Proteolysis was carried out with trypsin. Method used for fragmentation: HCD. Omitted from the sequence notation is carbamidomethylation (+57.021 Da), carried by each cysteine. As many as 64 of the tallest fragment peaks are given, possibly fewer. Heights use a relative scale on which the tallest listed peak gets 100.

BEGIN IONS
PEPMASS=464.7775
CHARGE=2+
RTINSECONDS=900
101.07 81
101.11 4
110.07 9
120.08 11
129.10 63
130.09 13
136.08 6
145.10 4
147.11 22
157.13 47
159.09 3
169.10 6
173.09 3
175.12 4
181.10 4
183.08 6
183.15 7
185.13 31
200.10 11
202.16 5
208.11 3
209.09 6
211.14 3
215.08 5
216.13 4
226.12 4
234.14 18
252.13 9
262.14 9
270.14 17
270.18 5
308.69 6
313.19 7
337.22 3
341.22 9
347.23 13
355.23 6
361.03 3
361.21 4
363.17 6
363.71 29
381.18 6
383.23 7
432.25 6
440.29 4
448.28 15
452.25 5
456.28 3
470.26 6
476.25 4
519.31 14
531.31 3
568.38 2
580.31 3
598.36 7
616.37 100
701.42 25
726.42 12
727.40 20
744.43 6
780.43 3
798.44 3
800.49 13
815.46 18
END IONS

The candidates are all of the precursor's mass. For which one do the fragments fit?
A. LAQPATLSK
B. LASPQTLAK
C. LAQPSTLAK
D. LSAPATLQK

(A)
For the b and y ions, the match counts are 11 for A, 4 for B, 8 for C and 2 for D.

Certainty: 0.99
Marked peaks: 101.07: Imm-Q; 101.11: Imm-K; 129.10: y1-H2O+; 130.09: y1-NH3+; 145.10: int AT-CO; 147.11: y1+; 157.13: a2+; 169.10: int PA; 173.09: int AT; 185.13: b2+; 200.10: int AQ; 216.13: y2-H2O+; 226.12: int QP; 234.14: y2+; 252.13: int PAT-H2O; 270.14: int PAT; 308.69: y6++; 313.19: b3+; 347.23: y3+; 363.71: y7-H2O++; 383.23: int PATL; 448.28: y4+; 470.26: int PATLS; 519.31: y5+; 598.36: y6-H2O+; 616.37: y6+; 726.42: y7-H2O+; 727.40: y7-NH3+; 744.43: y7+; 798.44: y8-NH3+; 815.46: y8+